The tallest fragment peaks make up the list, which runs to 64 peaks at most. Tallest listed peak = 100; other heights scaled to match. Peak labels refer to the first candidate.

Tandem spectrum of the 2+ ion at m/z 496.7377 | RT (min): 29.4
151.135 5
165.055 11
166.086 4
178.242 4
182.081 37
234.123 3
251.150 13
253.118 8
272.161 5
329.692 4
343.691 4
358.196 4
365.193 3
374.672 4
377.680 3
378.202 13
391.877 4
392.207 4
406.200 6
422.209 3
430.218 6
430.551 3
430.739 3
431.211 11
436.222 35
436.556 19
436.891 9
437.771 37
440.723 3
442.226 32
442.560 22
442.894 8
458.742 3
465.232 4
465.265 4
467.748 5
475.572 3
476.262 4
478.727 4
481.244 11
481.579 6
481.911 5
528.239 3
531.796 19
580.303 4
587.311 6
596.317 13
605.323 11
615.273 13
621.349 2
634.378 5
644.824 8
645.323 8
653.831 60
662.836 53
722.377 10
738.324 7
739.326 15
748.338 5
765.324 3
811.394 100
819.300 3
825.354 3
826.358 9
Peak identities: [(182.081, "y1 +Y"), (378.202, "y3 +PV"), (465.232, "y4 +S"), (528.239, "b5"), (615.273, "b6 +S"), (811.394, "b8 +PV")]
Interpretation: QPQSSSPVY - 90%
Formula: C43H65N11O16
Monoisotopic mass: 991.4611 Da
Precursor error: -0.2 ppm
Explained intensity: 23%
Cleavages seen: 3 of 8
Organism: Homo sapiens
Measured neutral mass: 991.461 Da
Residues whose order the peaks leave open: Q1-S5, P7-V8

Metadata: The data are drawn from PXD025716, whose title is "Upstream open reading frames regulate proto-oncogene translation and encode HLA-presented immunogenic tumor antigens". Organism(s): Homo sapiens. Recorded for this sample: material: CD34-enriched hematopoietic progenitor cells from mobilized blood; clinical group: benign (no hematological malignancy); extract: HLA class I peptides (W6/32 immunoaffinity); method: nano-LC-MS/MS, Orbitrap Fusion Lumos, CID, positive. No protease step here; the peptides were measured undigested. Fragmentation method: CID.